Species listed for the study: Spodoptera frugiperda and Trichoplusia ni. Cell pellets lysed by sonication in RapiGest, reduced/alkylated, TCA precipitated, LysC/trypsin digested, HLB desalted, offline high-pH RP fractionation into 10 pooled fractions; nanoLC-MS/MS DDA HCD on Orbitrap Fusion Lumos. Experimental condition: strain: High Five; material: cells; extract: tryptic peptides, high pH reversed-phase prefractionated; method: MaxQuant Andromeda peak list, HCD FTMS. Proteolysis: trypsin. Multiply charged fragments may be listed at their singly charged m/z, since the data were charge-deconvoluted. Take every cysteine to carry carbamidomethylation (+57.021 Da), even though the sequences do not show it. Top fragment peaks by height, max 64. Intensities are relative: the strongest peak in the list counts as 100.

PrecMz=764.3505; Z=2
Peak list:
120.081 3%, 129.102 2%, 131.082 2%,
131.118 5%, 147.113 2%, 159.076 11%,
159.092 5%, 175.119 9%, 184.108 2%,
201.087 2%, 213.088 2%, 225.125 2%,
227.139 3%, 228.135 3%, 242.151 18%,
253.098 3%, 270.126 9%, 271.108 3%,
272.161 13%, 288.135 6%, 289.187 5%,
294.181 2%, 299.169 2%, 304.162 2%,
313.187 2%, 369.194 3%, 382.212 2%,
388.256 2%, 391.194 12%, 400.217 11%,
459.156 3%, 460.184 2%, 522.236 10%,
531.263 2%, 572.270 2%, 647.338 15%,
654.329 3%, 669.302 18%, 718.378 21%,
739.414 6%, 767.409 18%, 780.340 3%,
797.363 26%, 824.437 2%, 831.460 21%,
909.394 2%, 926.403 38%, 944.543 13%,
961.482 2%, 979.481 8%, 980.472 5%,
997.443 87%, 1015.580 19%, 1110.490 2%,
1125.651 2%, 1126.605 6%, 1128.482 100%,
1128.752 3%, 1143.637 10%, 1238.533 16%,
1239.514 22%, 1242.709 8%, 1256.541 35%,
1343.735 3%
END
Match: SALQMAEQFMSER
Probability: 0.99
PTMs: none
Elemental formula: C63H102N18O22S2
Matched intensity: 66%
Bond coverage: 11 of 12
Protein match: N-alpha-acetyltransferase 16, NatA auxiliary subunit-like (LOC113500220, A0A7E5W959)
Species: Trichoplusia ni
Neutral mass: 1526.686 Da
Order not fixed by the main ion series: S1-A2
Peak identities:
| m/z | ion |
|---|---|
| 1128.482 | y9 |
| 997.443 | y8 |
| 926.403 | y7 |
| 1256.541 | y10 |
| 797.363 | y6 |
| 1239.514 | y10-17 |
| 669.302 | y5 |
| 242.151 | internal LQ |
| 1238.533 | y10-18 |
| 272.161 | b3 |
| 391.194 | y3 |
| 159.076 | b2 |
| 400.217 | b4 |
| 522.236 | y4 |
| 175.119 | y1 |
| 780.340 | y6-17 |
| 120.081 | Imm-F |
| 131.082 | a2 |
| 201.087 | internal AE |
| 382.212 | b4-18 |
| 304.162 | y2 |
| 531.263 | b5 |
| 460.184 | internal QMAE |
| 313.187 | internal ALQ |